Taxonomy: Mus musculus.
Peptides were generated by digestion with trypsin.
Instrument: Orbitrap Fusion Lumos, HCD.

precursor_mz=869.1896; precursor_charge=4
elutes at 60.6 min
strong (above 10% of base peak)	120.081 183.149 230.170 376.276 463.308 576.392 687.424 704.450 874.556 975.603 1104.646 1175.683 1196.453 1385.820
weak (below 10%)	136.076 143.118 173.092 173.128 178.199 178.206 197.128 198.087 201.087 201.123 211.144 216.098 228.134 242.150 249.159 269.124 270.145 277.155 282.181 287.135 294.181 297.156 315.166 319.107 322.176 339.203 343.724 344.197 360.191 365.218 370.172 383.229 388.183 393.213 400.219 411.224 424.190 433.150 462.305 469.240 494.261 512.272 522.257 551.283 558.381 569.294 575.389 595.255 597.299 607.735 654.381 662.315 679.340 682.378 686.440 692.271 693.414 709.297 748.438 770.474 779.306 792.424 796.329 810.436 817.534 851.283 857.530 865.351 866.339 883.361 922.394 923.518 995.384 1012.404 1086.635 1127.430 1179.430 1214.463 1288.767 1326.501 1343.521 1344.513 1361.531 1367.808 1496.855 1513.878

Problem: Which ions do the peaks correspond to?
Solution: 376.28 y1, 463.31 y2, 576.39 y3, 704.45 y4, 817.53 y5, 874.56 y6, 975.60 y7, 1104.65 y8, 1175.68 y9, 1288.77 y10, 1385.82 y11, 693.41 y11^2+, 1513.88 y12, 277.16 b2, 424.19 b3, 595.26 b5, 709.30 b6, 796.33 b7, 883.36 b8, 1012.40 b9, 1127.43 b10, 1214.46 b11, 1361.53 b12, 558.38 y3-H2O, 686.44 y4-H2O, 687.42 y4-NH3, 343.72 y4-H2O^2+, 857.53 y6-NH3, 1086.64 y8-H2O, 1367.81 y11-H2O, 1496.86 y12-NH3, 748.44 y12-H2O^2+, 360.19 b3-CH4SO, 692.27 b6-NH3, 779.31 b7-NH3, 865.35 b8-H2O, 866.34 b8-NH3, 995.38 b9-NH3, 1196.45 b11-H2O, 1343.52 b12-H2O, 1344.51 b12-NH3, 249.16 a2, 173.09 int TA, 173.13 int TV-CO, 183.15 int PL-CO, 198.09 int NT-H2O, 201.09 int AE, 201.12 int TV, 211.14 int PL, 216.10 int NT, 228.13 int VQ, 242.15 int LQ, 269.12 int TAN-H2O, 282.18 int PLA, 287.14 int TAN, 297.16 int NTV-H2O, 315.17 int NTV, 319.11 int M[+15.9949]GN, 339.20 int QPL, 388.18 int TANT, 400.22 int LTAN, 411.22 int PLAE, 433.15 int M[+15.9949]GNN, 512.27 int PLAET, 569.29 int PLAETG, 120.08 imm(F), 136.08 imm(Y), 230.17 intact tag

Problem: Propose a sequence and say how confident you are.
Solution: YLM[+15.9949]GNNSSEDSFLTANTVQPLAETGLQLSK[+229.1629] (secure)

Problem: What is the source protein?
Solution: Acyl-CoA dehydrogenase family member 11 (Acad11, Q80XL6), residues 326 to 355.